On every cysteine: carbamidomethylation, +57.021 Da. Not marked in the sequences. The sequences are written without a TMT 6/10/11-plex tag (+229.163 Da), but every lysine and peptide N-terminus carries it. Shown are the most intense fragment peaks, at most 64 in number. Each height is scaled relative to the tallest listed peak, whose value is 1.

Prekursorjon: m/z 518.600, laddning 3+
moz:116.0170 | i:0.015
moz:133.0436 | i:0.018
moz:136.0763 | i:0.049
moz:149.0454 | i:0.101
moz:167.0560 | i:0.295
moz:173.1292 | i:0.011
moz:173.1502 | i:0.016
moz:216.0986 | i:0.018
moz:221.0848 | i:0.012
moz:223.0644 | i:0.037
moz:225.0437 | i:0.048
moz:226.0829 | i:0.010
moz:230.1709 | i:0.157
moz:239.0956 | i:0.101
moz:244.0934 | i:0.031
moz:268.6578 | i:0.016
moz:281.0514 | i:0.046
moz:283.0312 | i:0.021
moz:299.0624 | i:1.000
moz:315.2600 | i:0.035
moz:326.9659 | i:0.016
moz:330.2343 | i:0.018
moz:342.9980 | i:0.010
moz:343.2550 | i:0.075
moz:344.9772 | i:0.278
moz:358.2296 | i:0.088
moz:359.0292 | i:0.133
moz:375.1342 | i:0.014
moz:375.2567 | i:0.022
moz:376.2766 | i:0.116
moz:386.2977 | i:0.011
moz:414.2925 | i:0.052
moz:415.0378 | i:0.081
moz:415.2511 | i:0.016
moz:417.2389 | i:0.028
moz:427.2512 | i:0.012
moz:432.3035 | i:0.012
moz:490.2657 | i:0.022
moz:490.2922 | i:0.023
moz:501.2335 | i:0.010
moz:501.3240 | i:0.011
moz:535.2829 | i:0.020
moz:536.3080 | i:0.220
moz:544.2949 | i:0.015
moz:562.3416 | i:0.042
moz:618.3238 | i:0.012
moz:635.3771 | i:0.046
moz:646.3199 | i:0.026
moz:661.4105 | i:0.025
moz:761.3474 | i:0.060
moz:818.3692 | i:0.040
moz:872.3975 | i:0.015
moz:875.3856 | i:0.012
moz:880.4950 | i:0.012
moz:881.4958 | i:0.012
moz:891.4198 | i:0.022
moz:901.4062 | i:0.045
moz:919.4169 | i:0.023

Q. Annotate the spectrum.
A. 133.0436 is immonium C(cam); 230.1709 is intact tag; 268.6578 is y2 2+; 330.2343 is a1; 358.2296 is b1; 376.2766 is y1; 490.2657 is a2; 501.2335 is b2-NH3; 536.3080 is y2; 618.3238 is a3; 635.3771 is y3; 646.3199 is b3; 761.3474 is b4; 818.3692 is b5; 891.4198 is a6; 901.4062 is b6-H2O; 919.4169 is b6

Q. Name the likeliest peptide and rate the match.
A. QCQN[Deamidated]GTVCK
Confidence: 98%